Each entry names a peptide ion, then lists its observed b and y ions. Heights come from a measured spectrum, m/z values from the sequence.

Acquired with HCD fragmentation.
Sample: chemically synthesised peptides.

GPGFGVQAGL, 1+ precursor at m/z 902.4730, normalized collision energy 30
mz 132.102 | i 16 | assignment y1
mz 155.081 | i 20 | assignment b2
mz 189.123 | i 24 | assignment y2
mz 212.103 | i 32 | assignment b3
mz 260.160 | i 14 | assignment y3
mz 359.171 | i 55 | assignment b4
mz 388.219 | i 44 | assignment y4
mz 416.193 | i 39 | assignment b5
mz 515.261 | i 100 | assignment b6
mz 643.320 | i 50 | assignment b7
mz 691.377 | i 10 | assignment y7
mz 714.357 | i 49 | assignment b8
mz 771.378 | i 15 | assignment b9
mz 845.452 | i 12 | assignment y9

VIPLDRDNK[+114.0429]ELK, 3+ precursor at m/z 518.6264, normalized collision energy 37
mz 147.113 | i 44 | assignment y1
mz 213.160 | i 17 | assignment b2
mz 260.197 | i 43 | assignment y2
mz 389.239 | i 6 | assignment y3
mz 508.778 | i 11 | assignment y7^2
mz 566.291 | i 23 | assignment y8^2
mz 622.833 | i 34 | assignment y9^2
mz 671.360 | i 100 | assignment y10^2
mz 745.420 | i 6 | assignment y5
mz 1131.575 | i 6 | assignment y8

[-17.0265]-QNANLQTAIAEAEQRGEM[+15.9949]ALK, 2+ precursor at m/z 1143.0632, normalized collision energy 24
mz 147.113 | i 23 | assignment y1
mz 260.197 | i 13 | assignment y2
mz 297.119 | i 6 | assignment b3
mz 331.234 | i 14 | assignment y3
mz 411.162 | i 53 | assignment b4
mz 478.269 | i 29 | assignment y4
mz 524.246 | i 100 | assignment b5
mz 652.305 | i 29 | assignment b6
mz 753.353 | i 43 | assignment b7
mz 817.414 | i 18 | assignment y15^2
mz 824.390 | i 20 | assignment b8
mz 881.444 | i 29 | assignment y16^2
mz 937.474 | i 48 | assignment b9
mz 937.986 | i 18 | assignment y17^2
mz 948.493 | i 21 | assignment y8
mz 977.950 | i 12 | assignment b18^2
mz 995.007 | i 12 | assignment y18^2
mz 1008.511 | i 14 | assignment b10
mz 1013.468 | i 16 | assignment b19^2
mz 1030.526 | i 9 | assignment y19^2
mz 1077.536 | i 16 | assignment y9
mz 1148.573 | i 42 | assignment y10
mz 1277.615 | i 18 | assignment y11
mz 1348.653 | i 51 | assignment y12
mz 1461.737 | i 34 | assignment y13
mz 1532.774 | i 14 | assignment y14
mz 1633.821 | i 15 | assignment y15
mz 1807.857 | i 10 | assignment b17

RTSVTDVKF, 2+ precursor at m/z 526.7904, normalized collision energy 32
mz 166.086 | i 3 | assignment y1
mz 294.181 | i 13 | assignment y2
mz 393.250 | i 6 | assignment y3
mz 444.257 | i 4 | assignment b4
mz 545.304 | i 2 | assignment b5
mz 660.331 | i 100 | assignment b6
mz 759.400 | i 37 | assignment b7
mz 887.495 | i 3 | assignment b8

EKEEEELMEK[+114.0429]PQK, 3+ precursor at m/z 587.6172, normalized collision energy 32
mz 147.113 | i 15 | assignment y1
mz 258.145 | i 12 | assignment b2
mz 275.171 | i 6 | assignment y2
mz 307.685 | i 5 | assignment y4^2
mz 372.224 | i 100 | assignment y3
mz 387.187 | i 4 | assignment b3
mz 387.661 | i 3 | assignment b6^2
mz 437.726 | i 13 | assignment y6^2
mz 494.268 | i 4 | assignment y7^2
mz 516.230 | i 6 | assignment b4
mz 614.362 | i 37 | assignment y4
mz 645.273 | i 9 | assignment b5
mz 743.405 | i 54 | assignment y5
mz 774.315 | i 31 | assignment b6
mz 874.445 | i 61 | assignment y6
mz 887.399 | i 22 | assignment b7
mz 987.529 | i 10 | assignment y7
mz 1018.440 | i 5 | assignment b8
mz 1147.482 | i 3 | assignment b9

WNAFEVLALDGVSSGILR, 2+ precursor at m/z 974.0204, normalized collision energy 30
mz 175.119 | i 17 | assignment y1
mz 288.203 | i 4 | assignment y2
mz 301.130 | i 25 | assignment b2
mz 372.167 | i 36 | assignment b3
mz 632.373 | i 5 | assignment y6
mz 648.278 | i 10 | assignment b5
mz 747.346 | i 5 | assignment b6
mz 788.462 | i 80 | assignment y8
mz 860.430 | i 5 | assignment b7
mz 903.489 | i 100 | assignment y9
mz 931.467 | i 4 | assignment b8
mz 1016.573 | i 76 | assignment y10
mz 1087.611 | i 80 | assignment y11
mz 1200.695 | i 64 | assignment y12
mz 1299.763 | i 31 | assignment y13
mz 1428.806 | i 21 | assignment y14
mz 1575.874 | i 6 | assignment y15
mz 1646.911 | i 4 | assignment y16

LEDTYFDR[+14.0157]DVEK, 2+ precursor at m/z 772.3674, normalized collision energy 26
mz 147.113 | i 48 | assignment y1
mz 243.134 | i 41 | assignment b2
mz 276.155 | i 28 | assignment y2
mz 358.161 | i 15 | assignment b3
mz 375.224 | i 36 | assignment y3
mz 459.209 | i 12 | assignment b4
mz 593.791 | i 100 | assignment y9^2
mz 622.272 | i 10 | assignment b5
mz 651.304 | i 80 | assignment y10^2
mz 660.367 | i 18 | assignment y5
mz 699.315 | i 10 | assignment b11^2
mz 715.825 | i 31 | assignment y11^2
mz 775.394 | i 13 | assignment y6
mz 884.367 | i 14 | assignment b7
mz 922.463 | i 36 | assignment y7
mz 1085.526 | i 29 | assignment y8
mz 1169.511 | i 48 | assignment b9
mz 1186.574 | i 13 | assignment y9
mz 1268.579 | i 45 | assignment b10
mz 1301.601 | i 34 | assignment y10
mz 1397.622 | i 76 | assignment b11

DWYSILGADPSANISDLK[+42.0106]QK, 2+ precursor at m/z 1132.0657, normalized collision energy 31
mz 275.171 | i 5 | assignment y2
mz 302.114 | i 59 | assignment b2
mz 445.277 | i 17 | assignment y3
mz 465.177 | i 17 | assignment b3
mz 552.209 | i 17 | assignment b4
mz 558.361 | i 18 | assignment y4
mz 621.838 | i 3 | assignment y11^2
mz 665.293 | i 2 | assignment b5
mz 673.388 | i 9 | assignment y5
mz 760.420 | i 23 | assignment y6
mz 778.377 | i 2 | assignment b6
mz 835.398 | i 2 | assignment b7
mz 873.504 | i 10 | assignment y7
mz 987.547 | i 11 | assignment y8
mz 1058.584 | i 8 | assignment y9
mz 1145.616 | i 5 | assignment y10
mz 1242.669 | i 100 | assignment y11
mz 1357.696 | i 23 | assignment y12
mz 1428.733 | i 10 | assignment y13
mz 1485.754 | i 42 | assignment y14
mz 1598.838 | i 18 | assignment y15